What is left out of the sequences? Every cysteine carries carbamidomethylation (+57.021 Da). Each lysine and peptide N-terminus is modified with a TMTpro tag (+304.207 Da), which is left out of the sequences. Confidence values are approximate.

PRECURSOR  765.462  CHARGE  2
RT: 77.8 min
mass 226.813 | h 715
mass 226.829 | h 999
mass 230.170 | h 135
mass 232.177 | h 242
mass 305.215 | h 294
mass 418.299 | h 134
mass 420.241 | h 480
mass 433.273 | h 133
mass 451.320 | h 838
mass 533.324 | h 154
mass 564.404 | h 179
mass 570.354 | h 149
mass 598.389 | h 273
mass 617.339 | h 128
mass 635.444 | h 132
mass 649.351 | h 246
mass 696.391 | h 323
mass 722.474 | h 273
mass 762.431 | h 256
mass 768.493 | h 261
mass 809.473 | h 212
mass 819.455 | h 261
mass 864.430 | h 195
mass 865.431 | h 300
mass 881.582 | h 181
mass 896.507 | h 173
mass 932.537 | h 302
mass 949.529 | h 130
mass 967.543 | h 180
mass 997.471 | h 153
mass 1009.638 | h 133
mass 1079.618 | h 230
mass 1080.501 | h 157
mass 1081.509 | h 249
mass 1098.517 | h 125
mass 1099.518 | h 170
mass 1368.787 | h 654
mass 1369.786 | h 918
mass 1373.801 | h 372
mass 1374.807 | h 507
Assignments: 451.320 (y(1) +K) | 598.389 (y(2) +F) | 768.493 (y(4) +GL) | 881.582 (y(5) +L) | 1009.638 (y(7) +GA) | 420.241 (b(1) +D) | 649.351 (b(4) +TGA) | 762.431 (b(5) +L) | 819.455 (b(6) +G) | 932.537 (b(7) +L) | 305.215 (tag ion)
Top hit: DTGALGLFK
Certainty: 99%
Modified residues: only the fixed ones | Calculated mass: 1528.9110 Da | Bond coverage: 7 of 8 | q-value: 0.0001 | Measured neutral mass: 1528.909 Da | Residues the ladder does not order: G3-A4
Another precursor seems to contribute: DLYLSALK [z=2] - 533.324 (b(2)) | 564.404 (y(2)) | 635.444 (y(3)) | 696.391 (b(3)) | 722.474 (y(4)) | 809.473 (b(4)) | 896.507 (b(5)) | 967.543 (b(6))

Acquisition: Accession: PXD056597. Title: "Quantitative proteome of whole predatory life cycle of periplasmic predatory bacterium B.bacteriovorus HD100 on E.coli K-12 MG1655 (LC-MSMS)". The sample was sourced from Bdellovibrio bacteriovorus HD100. Recorded for this sample: strain: HD100 and K-12 MG1655; material: cell pellet; genotype: wild type; medium: Ca/HEPES buffer. Enzyme: trypsin. The experiment used Orbitrap Fusion Lumos as its mass spectrometer.